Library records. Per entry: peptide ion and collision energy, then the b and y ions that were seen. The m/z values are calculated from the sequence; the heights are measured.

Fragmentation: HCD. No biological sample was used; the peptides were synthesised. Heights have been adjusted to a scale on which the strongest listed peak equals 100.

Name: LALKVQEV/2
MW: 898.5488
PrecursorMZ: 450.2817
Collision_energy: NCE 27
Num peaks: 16
118.0863 27 y1+
185.1284 51 b2+
247.1288 6 y2+
298.2125 3 b3+
327.2209 3 b6++
358.2211 2 y6++
375.1874 7 y3+
391.7422 6 b7++
426.3075 3 b4+
474.2558 7 y4+
525.3759 4 b5+
602.3508 18 y5+
653.4344 16 b6+
715.4349 100 y6+
782.4771 31 b7+
786.4720 53 y7+

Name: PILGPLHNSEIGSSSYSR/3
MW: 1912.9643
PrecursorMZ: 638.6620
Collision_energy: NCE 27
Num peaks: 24
211.1441 30 b2+
324.2282 7 b3+
364.7263 4 b7++
381.2496 1 b4+
421.7478 5 b8++
425.2143 2 y3+
465.2638 1 b9++
512.2463 4 y4+
529.7851 23 b10++
586.3271 8 b11++
599.2784 5 y5+
662.2998 9 y12++
686.3104 6 y6+
743.3318 33 y7+
767.3682 14 y14++
795.8790 44 y15++
852.4210 100 y16++
856.4159 13 y8+
908.9630 15 y17++
985.4585 5 y9+
1058.5629 7 b10+
1072.4906 7 y10+
1186.5334 7 y11+
1323.5924 2 y12+

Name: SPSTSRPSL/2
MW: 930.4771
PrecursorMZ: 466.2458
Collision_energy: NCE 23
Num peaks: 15
132.1019 1 y1+
185.0921 49 b2+
272.1241 9 b3+
316.1867 11 y3+
357.1825 2 b7++
373.1718 4 b4+
374.2034 11 y7++
400.6985 6 b8++
422.7298 100 y8++
472.2878 5 y4+
559.3198 32 y5+
616.3049 12 b6+
660.3675 31 y6+
747.3995 90 y7+
800.3897 2 b8+

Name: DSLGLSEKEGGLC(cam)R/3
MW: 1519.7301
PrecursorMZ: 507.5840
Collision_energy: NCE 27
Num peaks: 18
175.1190 3 y1+
203.0663 12 b2+
316.1503 2 b3+
335.1496 2 y2+
373.1718 5 b4+
410.2107 6 y7++
474.7320 4 y8++
486.2558 2 b5+
505.2551 2 y4+
518.2480 33 y9++
562.2766 9 y5+
574.7900 16 y10++
603.3008 100 y11++
659.8428 33 y12++
691.3192 7 y6+
703.3588 2 y13++
819.4141 3 y7+
1035.4888 1 y9+

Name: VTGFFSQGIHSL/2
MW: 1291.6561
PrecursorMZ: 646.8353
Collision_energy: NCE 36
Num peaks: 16
110.0706 28 Imm-H
132.1019 30 y1+
201.1234 59 b2+
219.1339 18 y2+
258.1448 8 b3+
356.1928 100 y3+
405.2133 4 b4+
469.2769 6 y4+
526.2984 24 y5+
654.3569 8 y6+
741.3890 45 y7+
888.4574 41 y8+
1035.5258 9 y9+
1074.5367 7 b10+
1092.5472 21 y10+
1193.5950 11 y11+

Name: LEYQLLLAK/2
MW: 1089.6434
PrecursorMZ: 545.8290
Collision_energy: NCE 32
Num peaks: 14
147.1128 11 y1+
218.1499 19 y2+
243.1339 71 b2+
331.2340 23 y3+
406.1973 4 b3+
424.7657 7 y7++
444.3181 21 y4+
534.2559 6 b4+
557.4021 32 y5+
647.3399 6 b5+
685.4607 23 y6+
760.4240 4 b6+
848.5240 100 y7+
977.5666 28 y8+

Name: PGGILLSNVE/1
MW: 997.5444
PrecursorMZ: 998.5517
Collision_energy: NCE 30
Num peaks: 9
212.1030 23 b3+
247.1288 4 y2+
325.1870 95 b4+
438.2711 100 b5+
551.3552 45 b6+
638.3872 17 b7+
674.3719 5 y6+
752.4301 19 b8+
851.4985 33 b9+

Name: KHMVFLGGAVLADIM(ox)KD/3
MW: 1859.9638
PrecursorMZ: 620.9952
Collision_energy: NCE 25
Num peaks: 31
134.0448 13 y1+
262.1397 11 y2+
266.1612 2 b2+
354.6653 4 y6++
378.7149 6 b6++
407.2256 2 b7++
409.1751 11 y3+
411.2073 28 y7++
435.7364 9 b8++
460.7415 13 y8++
471.2549 79 b9++
496.2701 6 b4+
520.7891 98 b10++
522.2592 13 y4+
577.3312 57 b11++
612.8497 26 b12++
637.2861 43 y5+
643.3384 6 b5+
670.3632 9 b13++
708.3232 100 y6+
726.9052 6 b14++
756.4225 9 b6+
800.4229 13 b15++
813.4440 9 b7+
821.4073 89 y7+
864.4704 6 b16++
870.4655 9 b8+
920.4758 17 y8+
941.5026 60 b9+
1040.5709 40 b10+
1105.5558 6 y11+